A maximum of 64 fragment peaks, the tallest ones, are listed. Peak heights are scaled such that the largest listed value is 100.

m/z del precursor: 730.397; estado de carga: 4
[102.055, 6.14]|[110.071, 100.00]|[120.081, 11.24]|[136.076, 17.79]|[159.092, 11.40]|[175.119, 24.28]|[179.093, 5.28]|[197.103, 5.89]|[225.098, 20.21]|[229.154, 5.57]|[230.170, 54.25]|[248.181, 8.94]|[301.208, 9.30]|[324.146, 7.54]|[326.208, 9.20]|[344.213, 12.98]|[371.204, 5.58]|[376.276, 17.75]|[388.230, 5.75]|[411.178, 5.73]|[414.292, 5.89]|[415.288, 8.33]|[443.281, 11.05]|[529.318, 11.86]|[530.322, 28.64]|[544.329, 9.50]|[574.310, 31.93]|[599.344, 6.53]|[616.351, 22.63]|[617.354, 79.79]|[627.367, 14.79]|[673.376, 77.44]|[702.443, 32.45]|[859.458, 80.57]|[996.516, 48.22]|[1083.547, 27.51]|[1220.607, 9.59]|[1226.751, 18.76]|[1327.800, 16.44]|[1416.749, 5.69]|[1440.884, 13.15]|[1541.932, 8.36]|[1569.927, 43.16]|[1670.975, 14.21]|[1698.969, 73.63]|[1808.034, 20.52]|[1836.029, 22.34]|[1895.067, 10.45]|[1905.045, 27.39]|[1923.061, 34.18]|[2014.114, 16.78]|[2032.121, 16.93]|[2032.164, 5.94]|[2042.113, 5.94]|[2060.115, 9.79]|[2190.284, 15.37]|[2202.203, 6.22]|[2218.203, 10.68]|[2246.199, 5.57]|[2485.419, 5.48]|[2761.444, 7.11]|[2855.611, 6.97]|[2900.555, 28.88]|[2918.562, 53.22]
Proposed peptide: [+229.1629]-NVTEPVK[+229.1629]TLEEHSHWVWNVR [99%]
Mods: a TMT 6/10/11-plex tag on the N-terminus and a TMT 6/10/11-plex tag on K7 | Formula: C127[13C]8H206N34[15N]2O36 | Intensity explained: 72% | Cleavages seen: 16 of 19 | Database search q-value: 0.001 | Protein: EARP and GARP complex-interacting protein 1 (EIPR1, Q53HC9) | Taxon: Homo sapiens | Observed mass: 2917.559 Da | Order not shown by the fragments: P5-K7, N18-V19
Ions assigned:
E immonium: 102.055
H immonium: 110.071
W immonium: 159.092
y1: 175.119
internal HS-CO: 197.103
internal HS: 225.098
whole tag: 230.170
internal HW: 324.146
b1: 344.213
y3-NH3: 371.204
y3: 388.230
internal SHW: 411.178
a2: 415.288
b2: 443.281
b3: 544.329
y4: 574.310
b4: 673.376
y6: 859.458
y7: 996.516
y8: 1083.547
y9: 1220.607
b7: 1226.751
b8: 1327.800
b9: 1440.884
a10: 1541.932
b10: 1569.927
a11: 1670.975
b11: 1698.969
a12: 1808.034
b12: 1836.029
a13: 1895.067
b13-H2O: 1905.045
b13: 1923.061
a14: 2032.121
b14-H2O: 2042.113
b14: 2060.115
a15: 2218.203
b15: 2246.199
parent: 2918.562

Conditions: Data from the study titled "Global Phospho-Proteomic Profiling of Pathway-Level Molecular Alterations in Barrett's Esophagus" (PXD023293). Species: Homo sapiens. Sample conditions: material: esophageal biopsy; multiplexed: Barrett's esophagus, paired adjacent normal and non-Barrett's control biopsies. Protein cleavage by trypsin. Which instrument? Q Exactive HF-X. The software merged each recognised isotope cluster into one peak at charge 1.